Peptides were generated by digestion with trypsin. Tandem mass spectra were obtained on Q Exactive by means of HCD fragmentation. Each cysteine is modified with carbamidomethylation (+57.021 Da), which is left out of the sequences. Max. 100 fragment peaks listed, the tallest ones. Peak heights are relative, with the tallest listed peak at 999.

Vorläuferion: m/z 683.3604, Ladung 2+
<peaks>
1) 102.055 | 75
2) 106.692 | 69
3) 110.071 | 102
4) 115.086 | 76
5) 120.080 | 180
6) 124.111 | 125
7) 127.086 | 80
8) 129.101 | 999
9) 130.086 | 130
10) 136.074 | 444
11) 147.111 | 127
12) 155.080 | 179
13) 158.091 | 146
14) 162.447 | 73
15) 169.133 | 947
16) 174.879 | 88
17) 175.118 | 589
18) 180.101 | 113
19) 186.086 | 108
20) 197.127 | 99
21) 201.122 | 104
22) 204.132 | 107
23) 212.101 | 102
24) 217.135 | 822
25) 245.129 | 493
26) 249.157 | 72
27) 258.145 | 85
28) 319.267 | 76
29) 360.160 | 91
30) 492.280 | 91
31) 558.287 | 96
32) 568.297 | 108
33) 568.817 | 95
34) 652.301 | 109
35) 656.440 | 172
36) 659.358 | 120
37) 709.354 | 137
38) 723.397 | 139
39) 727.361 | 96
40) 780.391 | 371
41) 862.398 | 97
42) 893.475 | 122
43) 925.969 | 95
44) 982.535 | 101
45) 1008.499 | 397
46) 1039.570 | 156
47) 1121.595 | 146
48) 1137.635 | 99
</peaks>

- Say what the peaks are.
  y1 (147.111); y6 (709.354); y7 (780.391); y8 (893.475); y9 (1008.499); b2 (245.129); y1-18 (129.101); y1-17 (130.086); a2 (217.135); immonium Y (136.074)

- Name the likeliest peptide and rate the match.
  LMLDIAGYRADK (confident)

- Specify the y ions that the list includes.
  y1, y6, y7, y8 and y9.

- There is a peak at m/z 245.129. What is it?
  The identity of the m/z 245.129 peak is b2: the first 2 residues (LM), charge 1+.